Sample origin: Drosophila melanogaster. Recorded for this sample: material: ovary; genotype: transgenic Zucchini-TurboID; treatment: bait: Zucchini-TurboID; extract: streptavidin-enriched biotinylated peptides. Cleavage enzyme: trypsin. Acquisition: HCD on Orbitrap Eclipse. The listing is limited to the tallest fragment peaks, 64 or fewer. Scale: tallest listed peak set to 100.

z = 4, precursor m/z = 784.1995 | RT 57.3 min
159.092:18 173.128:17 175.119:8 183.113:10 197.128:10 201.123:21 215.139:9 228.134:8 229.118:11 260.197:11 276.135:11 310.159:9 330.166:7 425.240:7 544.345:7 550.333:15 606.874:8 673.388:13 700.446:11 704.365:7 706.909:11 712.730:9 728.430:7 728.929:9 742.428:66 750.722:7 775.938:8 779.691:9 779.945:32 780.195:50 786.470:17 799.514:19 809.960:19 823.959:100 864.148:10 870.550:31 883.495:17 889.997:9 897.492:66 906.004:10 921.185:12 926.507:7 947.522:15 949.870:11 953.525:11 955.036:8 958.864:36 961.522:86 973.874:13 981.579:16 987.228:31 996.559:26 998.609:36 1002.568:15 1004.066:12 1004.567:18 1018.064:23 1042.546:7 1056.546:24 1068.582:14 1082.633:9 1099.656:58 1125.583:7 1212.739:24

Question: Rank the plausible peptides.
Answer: VVFRQAGLRQSLGAYFQLTQAVRLGNLK
Posterior probability: 99%
Other contenders: n/a

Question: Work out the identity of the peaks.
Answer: 173.128 internal SL-CO, 183.113 internal SL-H2O, 197.128 internal LT-H2O, 201.123 internal SL, 215.139 internal LT, 228.134 internal NL, 260.197 y2+, 276.135 internal FQ, 544.345 y5+, 550.333 y10++, 606.874 y11++, 700.446 y6+, 706.909 b13++, 712.730 b19+++, 742.428 b14++, 779.691 prec-H2O++++, 779.945 prec-NH3++++, 780.195 prec-NH3++++ isotope, 799.514 y7+, 823.959 b15++, 864.148 b23+++, 870.550 y8+, 889.997 y16++, 897.492 b16++, 958.864 b26+++, 961.522 b17++, 981.579 y9-NH3+, 996.559 b27+++, 998.609 y9+, 1018.064 b18++, 1068.582 b19++, 1082.633 y10-NH3+, 1099.656 y10+, 1212.739 y11+

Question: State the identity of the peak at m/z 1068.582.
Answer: The peak at m/z 1068.582 comes from b19++, that is, the first 19 residues (VVFRQAGLRQSLGAYFQLT), charge 2+.

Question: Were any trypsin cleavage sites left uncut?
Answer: Cleavage did not occur after R4, R9 and R23; the total is 3.